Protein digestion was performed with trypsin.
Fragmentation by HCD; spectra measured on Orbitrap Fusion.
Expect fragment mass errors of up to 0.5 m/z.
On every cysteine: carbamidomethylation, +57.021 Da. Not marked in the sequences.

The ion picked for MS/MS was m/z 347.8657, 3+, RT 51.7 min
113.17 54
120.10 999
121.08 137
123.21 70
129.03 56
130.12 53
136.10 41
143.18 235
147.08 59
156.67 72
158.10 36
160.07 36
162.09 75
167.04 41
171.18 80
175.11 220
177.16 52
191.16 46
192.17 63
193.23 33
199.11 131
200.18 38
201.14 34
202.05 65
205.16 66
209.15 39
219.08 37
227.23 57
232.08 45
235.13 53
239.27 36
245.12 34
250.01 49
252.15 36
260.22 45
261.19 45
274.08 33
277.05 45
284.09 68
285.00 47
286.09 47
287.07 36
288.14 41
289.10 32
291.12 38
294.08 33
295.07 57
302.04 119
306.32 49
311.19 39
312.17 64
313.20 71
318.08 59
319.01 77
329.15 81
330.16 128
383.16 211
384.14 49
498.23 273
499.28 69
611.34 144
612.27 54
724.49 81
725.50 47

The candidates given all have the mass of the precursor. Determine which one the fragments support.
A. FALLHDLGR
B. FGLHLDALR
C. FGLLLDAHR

C, namely FGLLLDAHR. Matches among the b and y ions: 3 for A, 7 for B and 12 for C.

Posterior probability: 99%
Labelled peaks:
* 120.10 = imm F
* 498.23 = y4
* 175.11 = y1
* 383.16 = y3
* 611.34 = y5
* 330.16 = b6^2
* 724.49 = y6
* 499.28 = y4 M+1
* 205.16 = b2
* 312.17 = y2
* 318.08 = b3
* 612.27 = y5 M+1
* 384.14 = y3 M+1
* 725.50 = y6 M+1
* 158.10 = y1-17